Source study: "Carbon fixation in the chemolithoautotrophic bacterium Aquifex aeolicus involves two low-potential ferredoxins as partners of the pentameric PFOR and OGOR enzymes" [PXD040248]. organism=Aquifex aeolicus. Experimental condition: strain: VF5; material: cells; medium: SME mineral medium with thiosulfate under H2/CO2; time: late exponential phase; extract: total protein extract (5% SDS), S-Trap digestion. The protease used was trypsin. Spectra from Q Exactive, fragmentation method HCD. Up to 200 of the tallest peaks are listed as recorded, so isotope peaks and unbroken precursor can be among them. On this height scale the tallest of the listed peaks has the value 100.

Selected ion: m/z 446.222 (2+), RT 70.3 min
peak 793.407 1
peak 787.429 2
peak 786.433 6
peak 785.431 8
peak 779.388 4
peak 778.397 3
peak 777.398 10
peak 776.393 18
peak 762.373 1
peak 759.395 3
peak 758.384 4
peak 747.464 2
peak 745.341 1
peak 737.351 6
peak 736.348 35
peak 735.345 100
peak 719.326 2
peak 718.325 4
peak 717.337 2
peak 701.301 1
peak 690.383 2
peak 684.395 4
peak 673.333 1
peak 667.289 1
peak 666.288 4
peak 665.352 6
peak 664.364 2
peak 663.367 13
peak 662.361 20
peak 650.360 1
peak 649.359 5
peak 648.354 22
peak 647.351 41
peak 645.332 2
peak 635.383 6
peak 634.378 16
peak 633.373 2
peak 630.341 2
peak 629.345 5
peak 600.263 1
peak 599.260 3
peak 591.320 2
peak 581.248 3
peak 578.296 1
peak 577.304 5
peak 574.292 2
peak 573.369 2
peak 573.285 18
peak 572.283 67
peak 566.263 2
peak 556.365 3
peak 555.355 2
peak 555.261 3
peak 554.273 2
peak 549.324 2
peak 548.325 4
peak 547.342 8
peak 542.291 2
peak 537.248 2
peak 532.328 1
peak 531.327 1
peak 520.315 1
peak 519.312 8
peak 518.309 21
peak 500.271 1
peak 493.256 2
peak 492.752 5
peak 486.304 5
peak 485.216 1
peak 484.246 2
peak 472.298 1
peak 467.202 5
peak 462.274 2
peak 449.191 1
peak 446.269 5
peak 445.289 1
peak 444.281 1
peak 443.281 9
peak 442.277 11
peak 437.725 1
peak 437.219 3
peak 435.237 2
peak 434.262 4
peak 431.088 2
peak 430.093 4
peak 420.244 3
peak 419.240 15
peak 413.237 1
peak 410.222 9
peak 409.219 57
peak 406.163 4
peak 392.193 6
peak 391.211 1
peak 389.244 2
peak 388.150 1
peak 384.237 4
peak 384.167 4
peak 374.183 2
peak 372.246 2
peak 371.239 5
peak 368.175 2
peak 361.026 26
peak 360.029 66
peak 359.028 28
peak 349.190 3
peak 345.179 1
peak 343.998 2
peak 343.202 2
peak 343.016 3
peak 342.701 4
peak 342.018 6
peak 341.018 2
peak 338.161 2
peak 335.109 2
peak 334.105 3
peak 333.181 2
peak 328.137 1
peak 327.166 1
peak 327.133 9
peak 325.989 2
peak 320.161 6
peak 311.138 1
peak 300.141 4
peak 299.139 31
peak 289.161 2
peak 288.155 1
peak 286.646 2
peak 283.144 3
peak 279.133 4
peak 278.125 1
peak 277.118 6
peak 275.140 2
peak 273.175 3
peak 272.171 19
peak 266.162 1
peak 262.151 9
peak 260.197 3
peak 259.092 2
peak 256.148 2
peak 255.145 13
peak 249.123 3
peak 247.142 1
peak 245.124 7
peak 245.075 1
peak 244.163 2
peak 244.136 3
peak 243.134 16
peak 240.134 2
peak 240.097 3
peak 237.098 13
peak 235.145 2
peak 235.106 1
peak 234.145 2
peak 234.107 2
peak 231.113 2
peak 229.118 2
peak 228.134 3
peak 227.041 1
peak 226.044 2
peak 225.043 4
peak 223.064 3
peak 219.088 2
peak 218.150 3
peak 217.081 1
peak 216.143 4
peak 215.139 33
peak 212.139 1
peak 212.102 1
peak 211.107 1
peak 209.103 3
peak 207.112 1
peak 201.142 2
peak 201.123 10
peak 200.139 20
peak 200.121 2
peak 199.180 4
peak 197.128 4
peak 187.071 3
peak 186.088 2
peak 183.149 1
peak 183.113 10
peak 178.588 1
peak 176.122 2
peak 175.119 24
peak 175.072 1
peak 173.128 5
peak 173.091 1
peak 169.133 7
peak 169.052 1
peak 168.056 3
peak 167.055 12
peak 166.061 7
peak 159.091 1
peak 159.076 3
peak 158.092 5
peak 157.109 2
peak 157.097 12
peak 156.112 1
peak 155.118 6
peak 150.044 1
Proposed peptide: GVYYFSR
Confidence: confident
PTMs: none
Chemical formula: C43H58N10O11
Calculated monoisotopic mass: 890.4287 Da
Share of listed intensity explained: 30%
From protein: Large ribosomal subunit protein uL30 (rpmD, O67562)
Position in protein: 93-99
Organism: Aquifex aeolicus
Residues whose order the peaks leave open: G1-V2
Labelled peaks:
  175.12 y1
  262.15 y2
  409.22 y3
  572.28 y4
  286.65 y4++
  735.35 y5
  368.18 y5++
  157.10 b2
  320.16 b3
  157.11 y1-H2O
  158.09 y1-NH3
  245.12 y2-NH3
  391.21 y3-H2O
  392.19 y3-NH3
  554.27 y4-H2O
  555.26 y4-NH3
  718.33 y5-NH3
  437.22 precursor-H2O++
  176.12 y1 isotope
  410.22 y3 isotope
  437.73 precursor-H2O++ isotope
  573.29 y4 isotope
  574.29 y4 2nd isotope
  719.33 y5-NH3 isotope
  736.35 y5 isotope
  737.35 y5 2nd isotope